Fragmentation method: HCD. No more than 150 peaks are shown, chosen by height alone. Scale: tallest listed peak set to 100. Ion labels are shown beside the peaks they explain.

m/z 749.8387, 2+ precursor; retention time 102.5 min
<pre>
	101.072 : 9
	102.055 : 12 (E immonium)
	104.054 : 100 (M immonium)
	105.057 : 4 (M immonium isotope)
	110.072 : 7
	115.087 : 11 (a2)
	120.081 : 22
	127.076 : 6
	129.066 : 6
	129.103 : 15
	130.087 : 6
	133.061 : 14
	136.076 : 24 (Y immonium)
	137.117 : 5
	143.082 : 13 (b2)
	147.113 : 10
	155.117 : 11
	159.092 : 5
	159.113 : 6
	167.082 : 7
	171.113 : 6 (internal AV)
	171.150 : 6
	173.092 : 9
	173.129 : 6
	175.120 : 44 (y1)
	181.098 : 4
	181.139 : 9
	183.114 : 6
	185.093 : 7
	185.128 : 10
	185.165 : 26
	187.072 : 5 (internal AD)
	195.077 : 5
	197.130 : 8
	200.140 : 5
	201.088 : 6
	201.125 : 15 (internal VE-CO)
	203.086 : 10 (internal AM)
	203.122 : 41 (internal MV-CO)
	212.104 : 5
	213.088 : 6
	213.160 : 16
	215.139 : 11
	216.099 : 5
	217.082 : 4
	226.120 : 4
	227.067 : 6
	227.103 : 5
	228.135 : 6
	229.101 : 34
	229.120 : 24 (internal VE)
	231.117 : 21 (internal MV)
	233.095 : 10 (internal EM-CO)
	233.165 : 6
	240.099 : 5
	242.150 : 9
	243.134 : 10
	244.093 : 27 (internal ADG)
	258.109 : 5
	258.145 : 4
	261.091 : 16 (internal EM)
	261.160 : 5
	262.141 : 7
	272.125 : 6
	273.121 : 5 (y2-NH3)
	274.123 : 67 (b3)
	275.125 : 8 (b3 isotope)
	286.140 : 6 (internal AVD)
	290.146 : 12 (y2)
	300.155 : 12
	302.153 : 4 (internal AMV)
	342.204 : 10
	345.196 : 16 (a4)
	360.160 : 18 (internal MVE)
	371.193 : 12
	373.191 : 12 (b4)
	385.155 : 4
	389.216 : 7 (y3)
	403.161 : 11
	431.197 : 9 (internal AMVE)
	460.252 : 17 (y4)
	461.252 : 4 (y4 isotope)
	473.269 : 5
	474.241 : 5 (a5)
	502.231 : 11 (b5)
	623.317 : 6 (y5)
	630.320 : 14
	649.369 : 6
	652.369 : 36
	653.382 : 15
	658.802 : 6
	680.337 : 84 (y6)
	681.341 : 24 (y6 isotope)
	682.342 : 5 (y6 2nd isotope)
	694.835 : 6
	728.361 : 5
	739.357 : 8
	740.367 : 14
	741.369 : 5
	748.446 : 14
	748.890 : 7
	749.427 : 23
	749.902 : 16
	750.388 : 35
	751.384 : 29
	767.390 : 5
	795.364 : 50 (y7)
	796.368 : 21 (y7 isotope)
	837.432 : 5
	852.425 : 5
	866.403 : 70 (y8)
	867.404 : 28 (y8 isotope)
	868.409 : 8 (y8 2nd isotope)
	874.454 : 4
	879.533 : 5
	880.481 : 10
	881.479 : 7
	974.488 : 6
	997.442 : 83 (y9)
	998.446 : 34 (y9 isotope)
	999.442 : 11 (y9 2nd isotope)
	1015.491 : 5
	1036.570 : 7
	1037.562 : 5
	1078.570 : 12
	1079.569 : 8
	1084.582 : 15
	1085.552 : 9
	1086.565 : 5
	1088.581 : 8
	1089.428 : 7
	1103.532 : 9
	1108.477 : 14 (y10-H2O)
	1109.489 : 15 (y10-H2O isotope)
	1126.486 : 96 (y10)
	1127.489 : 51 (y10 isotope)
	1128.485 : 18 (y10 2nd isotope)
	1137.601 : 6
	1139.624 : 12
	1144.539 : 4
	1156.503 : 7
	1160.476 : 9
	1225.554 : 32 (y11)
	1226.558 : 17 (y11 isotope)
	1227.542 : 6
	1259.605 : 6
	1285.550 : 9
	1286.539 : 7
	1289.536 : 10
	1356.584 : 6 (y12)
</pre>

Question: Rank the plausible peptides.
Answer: AAMVEMADGYAVDR (99%)

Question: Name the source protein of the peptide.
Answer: Heterogeneous nuclear ribonucleoprotein L (HNRNPL, P14866), residues 421 to 434.